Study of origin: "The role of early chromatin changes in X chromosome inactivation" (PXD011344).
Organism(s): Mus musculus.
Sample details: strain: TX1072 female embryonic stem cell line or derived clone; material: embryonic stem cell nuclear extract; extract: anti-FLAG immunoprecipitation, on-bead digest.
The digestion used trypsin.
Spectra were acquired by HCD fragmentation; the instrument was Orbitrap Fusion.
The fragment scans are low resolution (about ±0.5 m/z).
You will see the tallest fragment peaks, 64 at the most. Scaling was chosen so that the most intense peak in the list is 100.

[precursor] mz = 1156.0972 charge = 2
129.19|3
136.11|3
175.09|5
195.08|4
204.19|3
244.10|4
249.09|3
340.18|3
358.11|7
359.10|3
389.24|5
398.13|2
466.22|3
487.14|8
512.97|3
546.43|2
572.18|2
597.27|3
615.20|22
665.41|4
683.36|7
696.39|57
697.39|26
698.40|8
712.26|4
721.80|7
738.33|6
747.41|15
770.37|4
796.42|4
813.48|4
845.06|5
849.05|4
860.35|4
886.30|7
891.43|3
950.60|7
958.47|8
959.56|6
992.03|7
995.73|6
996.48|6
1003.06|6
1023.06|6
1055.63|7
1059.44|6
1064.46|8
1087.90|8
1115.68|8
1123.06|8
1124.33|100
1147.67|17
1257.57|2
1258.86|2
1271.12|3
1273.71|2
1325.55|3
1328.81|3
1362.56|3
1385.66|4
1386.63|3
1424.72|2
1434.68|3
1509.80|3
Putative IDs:
1) HGYEKPTPIQTQAIPAIM[+15.9949]SGR: 0.99
Calculated mass: 2310.1791 Da
Precursor error: +0.3 ppm
Cleavages seen: 12 of 20
Observed mass: 2310.180 Da
Order taken from the database: P8-T11, Q12-A13, P15-I17, M18-G20
Peak identities: 175.09 y(1); 466.22 y(4); 747.41 y(7); 860.35 y(8); 1059.44 y(10); 849.05 y(16)++; 1087.90 y(20)++; 195.08 b(2); 358.11 b(3); 487.14 b(4); 615.20 b(5); 712.26 b(6); 813.48 b(7); 340.18 b(3)-H2O; 597.27 b(5)-H2O; 796.42 b(7)-NH3; 1362.56 b(12)-H2O; 1434.68 b(13)-NH3; 136.11 immonium Y